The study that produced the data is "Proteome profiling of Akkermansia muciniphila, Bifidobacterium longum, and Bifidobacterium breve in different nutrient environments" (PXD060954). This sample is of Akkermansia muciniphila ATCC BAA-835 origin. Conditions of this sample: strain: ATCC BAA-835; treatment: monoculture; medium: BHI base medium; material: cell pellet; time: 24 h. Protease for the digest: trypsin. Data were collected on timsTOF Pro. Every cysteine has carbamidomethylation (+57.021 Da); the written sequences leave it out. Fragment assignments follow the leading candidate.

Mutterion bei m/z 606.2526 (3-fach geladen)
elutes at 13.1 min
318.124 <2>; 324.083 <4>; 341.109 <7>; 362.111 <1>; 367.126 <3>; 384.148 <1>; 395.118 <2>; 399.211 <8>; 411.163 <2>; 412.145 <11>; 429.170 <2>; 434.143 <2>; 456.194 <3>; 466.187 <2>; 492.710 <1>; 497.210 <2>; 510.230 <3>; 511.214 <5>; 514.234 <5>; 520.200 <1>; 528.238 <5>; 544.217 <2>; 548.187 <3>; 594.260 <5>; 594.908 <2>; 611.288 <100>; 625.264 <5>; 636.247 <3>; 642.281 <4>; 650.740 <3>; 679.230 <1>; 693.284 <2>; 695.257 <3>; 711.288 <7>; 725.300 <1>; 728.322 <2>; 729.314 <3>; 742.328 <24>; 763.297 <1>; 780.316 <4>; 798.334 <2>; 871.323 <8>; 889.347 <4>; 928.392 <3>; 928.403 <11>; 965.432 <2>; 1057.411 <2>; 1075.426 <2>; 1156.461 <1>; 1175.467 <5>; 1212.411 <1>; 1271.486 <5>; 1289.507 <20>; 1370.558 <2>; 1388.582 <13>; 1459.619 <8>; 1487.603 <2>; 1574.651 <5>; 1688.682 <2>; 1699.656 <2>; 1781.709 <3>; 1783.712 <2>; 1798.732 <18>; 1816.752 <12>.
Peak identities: 399.211 [y3]; 514.234 [y4]; 611.288 [y5]; 742.328 [y6]; 928.403 [y7]; 1175.467 [y9]; 1289.507 [y10]; 1388.582 [y11]; 1459.619 [y12]; 1574.651 [y13]; 1688.682 [y14]; 429.170 [b4]; 528.238 [b5]; 642.281 [b6]; 729.314 [b7]; 889.347 [b8]; 1075.426 [b9]; 497.210 [y4-NH3]; 594.260 [y5-NH3]; 725.300 [y6-NH3]; 456.194 [y7-NH3^2+]; 1271.486 [y10-H2O]; 636.247 [y10-H2O^2+]; 1370.558 [y11-H2O]; 341.109 [b3-NH3]; 411.163 [b4-H2O]; 412.145 [b4-NH3]; 510.230 [b5-H2O]; 511.214 [b5-NH3]; 625.264 [b6-NH3]; 871.323 [b8-H2O]; 1057.411 [b9-H2O]; 1816.752 [precursor]; 318.124 [internal WM]; 362.111 [internal NSC]; 548.187 [internal NSCW]
Possible peptides:
  QNDAVNSCWMPDSHR | 99%
Molecular formula: C73H109N25O26S2
Calculated monoisotopic mass: 1815.7417 Da
Matched intensity: 79%
Cleavages seen: 12 of 14
Organism: Akkermansia muciniphila
Neutral mass: 1815.736 Da
Stretches of unproven order: S13-R15